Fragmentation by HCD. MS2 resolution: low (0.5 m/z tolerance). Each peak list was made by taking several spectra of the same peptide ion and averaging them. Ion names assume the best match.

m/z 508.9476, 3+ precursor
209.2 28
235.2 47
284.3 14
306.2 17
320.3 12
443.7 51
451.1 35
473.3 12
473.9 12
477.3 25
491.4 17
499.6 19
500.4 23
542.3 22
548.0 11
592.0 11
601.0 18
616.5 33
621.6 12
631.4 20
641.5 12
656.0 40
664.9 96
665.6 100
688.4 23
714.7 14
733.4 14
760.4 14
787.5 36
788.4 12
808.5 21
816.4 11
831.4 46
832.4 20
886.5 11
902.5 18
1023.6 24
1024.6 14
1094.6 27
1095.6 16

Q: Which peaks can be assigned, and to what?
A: 284.3 y2 +HK | 688.4 y6 | 787.5 y7 +V | 886.5 y8 +V | 1023.6 y9 +H | 1094.6 y10 +A | 548.0 y10++ | 616.5 y11++ +H | 664.9 y12++ +P | 714.7 y13++ +V | 320.3 b6++ | 621.6 b12++ | 656.0 y12-H2O++ | 443.7 y8++ or y12+++ | 788.4 y7 13C | 1024.6 y9 13C | 1095.6 y10 13C

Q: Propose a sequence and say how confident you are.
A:
* PVPHAHVVTTTTHK	confident, 99%